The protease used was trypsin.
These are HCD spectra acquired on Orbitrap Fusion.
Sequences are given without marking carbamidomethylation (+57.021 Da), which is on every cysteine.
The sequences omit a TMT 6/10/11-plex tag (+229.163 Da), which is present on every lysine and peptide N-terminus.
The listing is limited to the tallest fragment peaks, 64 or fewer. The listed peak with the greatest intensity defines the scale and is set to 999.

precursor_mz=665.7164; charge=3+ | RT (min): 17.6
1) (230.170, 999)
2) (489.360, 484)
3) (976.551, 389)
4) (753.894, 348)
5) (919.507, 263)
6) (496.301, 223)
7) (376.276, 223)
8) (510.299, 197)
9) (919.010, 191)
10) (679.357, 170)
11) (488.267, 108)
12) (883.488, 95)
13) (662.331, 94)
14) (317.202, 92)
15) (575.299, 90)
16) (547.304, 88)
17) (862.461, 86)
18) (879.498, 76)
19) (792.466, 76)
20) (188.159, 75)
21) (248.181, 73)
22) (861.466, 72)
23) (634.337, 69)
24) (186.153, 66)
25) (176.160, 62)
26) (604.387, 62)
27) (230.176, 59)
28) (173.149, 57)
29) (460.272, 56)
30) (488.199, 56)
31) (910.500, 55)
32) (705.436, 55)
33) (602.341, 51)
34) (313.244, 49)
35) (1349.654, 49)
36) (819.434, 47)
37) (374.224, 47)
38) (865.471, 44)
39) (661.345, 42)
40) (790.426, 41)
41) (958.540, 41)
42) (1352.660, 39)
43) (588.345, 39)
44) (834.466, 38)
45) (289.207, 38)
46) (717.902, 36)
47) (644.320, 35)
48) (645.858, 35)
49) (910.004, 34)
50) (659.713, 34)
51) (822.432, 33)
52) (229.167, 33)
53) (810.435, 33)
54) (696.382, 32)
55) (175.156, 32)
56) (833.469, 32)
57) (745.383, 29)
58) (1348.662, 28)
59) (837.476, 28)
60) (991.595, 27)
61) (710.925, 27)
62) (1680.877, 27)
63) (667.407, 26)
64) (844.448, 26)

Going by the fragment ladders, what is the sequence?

For the precursor at m/z 665.7164 in charge state 3+, the neutral mass is 1994.127 Da.

From the C-terminus, the y series, with water plus one proton (19.018) as its origin:
y1 376.276: +357.258 = K(+229.16)
y2 489.360: +113.084 = L/I
y3 604.387: +115.027 = D
y4 705.436: +101.049 = T
y5 792.466: +87.030 = S
y6 879.498: +87.032 = S
y7 976.551: +97.053 = P
Step from the final y ion to the whole peptide (MH+): 1018.58 = a gap, left open

b ladder, starting at 1.007 for a proton, read from the N-terminus:
b1 317.202: +316.195 = S with the terminal +229.16
b2 374.224: +57.022 = G
b3 488.267: +114.043 = N
b4 575.299: +87.032 = S
b5 662.331: +87.032 = S

Across the two ladders, b 662.331 to the complement of y 976.551: 357.26 = K(+229.16)

Sequence matched: SGNSSKPSSTDLK (theoretical mass 1994.125 Da). The mass differences alone cannot distinguish L from I.

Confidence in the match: near certain
Peak assignments:
230.170 whole tag
489.360 y2
976.551 y7
753.894 b11++
376.276 y1
510.299 b6++
488.267 b3
662.331 b5
317.202 b1
575.299 b4
547.304 a4
879.498 y6
792.466 y5
634.337 a5
604.387 y3
460.272 a3
488.199 int. PSSTD
705.436 y4
602.341 b8++
374.224 b2
958.540 y7-H2O
289.207 a1
644.320 b5-H2O
645.858 b9++
659.713 p-H2O+++
810.435 b12++
696.382 b10++
745.383 b11-NH3++
710.925 y9++
667.407 y8++